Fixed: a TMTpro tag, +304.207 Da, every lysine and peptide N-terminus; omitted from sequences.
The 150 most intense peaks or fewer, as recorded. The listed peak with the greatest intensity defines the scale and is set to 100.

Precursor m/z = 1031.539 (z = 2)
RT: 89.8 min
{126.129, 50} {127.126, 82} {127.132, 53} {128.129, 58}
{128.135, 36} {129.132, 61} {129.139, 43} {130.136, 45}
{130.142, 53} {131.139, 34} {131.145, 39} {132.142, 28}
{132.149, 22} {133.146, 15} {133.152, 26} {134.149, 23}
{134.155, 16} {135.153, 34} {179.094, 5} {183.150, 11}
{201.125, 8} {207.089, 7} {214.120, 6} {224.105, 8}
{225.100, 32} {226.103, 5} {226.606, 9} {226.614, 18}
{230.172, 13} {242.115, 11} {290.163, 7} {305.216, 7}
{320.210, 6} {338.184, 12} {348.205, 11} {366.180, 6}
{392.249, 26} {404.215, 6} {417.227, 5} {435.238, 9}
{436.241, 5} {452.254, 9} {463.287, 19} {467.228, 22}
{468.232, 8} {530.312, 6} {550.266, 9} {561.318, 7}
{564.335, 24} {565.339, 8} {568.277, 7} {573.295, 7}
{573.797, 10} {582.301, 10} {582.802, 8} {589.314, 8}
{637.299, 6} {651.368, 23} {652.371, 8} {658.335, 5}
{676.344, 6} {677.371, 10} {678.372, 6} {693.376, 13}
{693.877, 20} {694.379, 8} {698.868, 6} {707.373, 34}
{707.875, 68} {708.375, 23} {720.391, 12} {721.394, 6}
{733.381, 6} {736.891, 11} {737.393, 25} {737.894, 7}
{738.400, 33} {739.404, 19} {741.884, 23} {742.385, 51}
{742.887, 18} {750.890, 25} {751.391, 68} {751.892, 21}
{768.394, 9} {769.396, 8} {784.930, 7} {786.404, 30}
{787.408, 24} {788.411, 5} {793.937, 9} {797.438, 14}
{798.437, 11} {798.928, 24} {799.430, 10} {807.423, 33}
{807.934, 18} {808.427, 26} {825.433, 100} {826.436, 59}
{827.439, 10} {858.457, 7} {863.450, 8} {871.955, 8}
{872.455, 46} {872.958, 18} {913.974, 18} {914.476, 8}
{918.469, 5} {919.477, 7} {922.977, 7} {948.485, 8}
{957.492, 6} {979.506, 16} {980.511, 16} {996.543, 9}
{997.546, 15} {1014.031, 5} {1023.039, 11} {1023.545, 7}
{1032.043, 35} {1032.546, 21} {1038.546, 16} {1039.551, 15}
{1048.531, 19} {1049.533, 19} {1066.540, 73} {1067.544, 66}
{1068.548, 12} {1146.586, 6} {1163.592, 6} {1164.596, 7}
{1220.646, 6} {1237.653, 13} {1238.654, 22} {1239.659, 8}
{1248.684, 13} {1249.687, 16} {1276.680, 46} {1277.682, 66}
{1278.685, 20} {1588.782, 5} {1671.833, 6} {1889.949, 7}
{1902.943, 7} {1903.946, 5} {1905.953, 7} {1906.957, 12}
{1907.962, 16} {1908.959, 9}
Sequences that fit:
1. SATSSSPGSPIHSLETSL (prob. 55%)
2. SATSSSPGSPLHSLETSL (prob. 40%)
The I/L forms fit the peaks equally well.
Matched peaks for the leading candidate:
ion	m/z
reporter ion	126.129
reporter ion	127.126
reporter ion	127.132
reporter ion	128.129
reporter ion	128.135
reporter ion	129.132
reporter ion	129.139
reporter ion	130.136
reporter ion	130.142
reporter ion	131.139
reporter ion	131.145
reporter ion	132.142
reporter ion	132.149
reporter ion	133.146
reporter ion	133.152
reporter ion	134.149
reporter ion	134.155
reporter ion	135.153
y2-H2O	201.125
int SPG-H2O	224.105
int SPG	242.115
cleaved tag	305.216
int IHS	338.184
int PIH	348.205
b1	392.249
int SPIH	435.238
int SPIH M+1	436.241
int PGSPI	452.254
b2	463.287
int HSLE	467.228
int HSLE M+1	468.232
b3	564.335
b3 M+1	565.339
int PGSPIH	589.314
b4	651.368
b4 M+1	652.371
int PIHSLE	677.371
int PIHSLE M+1	678.372
b12++	707.373
b5-H2O	720.391
b5-H2O M+1	721.394
b5	738.400
b5 M+1	739.404
b13-H2O++	741.884
b13++	750.890
y7-H2O	768.394
y7-H2O M+1	769.396
y7	786.404
y7 M+1	787.408
y7 M+2	788.411
a6	797.438
a6 M+1	798.437
b6	825.433
b6 M+1	826.436
b6 M+2	827.439
b15++	871.955
b8	979.506
b8 M+1	980.511
y9	996.543
a9	1038.546
a9 M+1	1039.551
b9-H2O	1048.531
b9-H2O M+1	1049.533
b9	1066.540
b9 M+1	1067.544
b9 M+2	1068.548
b10	1163.592
b10 M+1	1164.596
y12	1237.653
a11	1248.684
a11 M+1	1249.687
b11	1276.680
b11 M+1	1277.682
b11 M+2	1278.685

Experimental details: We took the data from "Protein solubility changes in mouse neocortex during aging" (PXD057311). The sample was obtained from Mus musculus. Experimental condition: run type: fraction series; material: neocortex; fraction: basic pH fraction 54. The protease used was trypsin. Peptides were fragmented with HCD and the spectra were recorded on Orbitrap Exploris 480.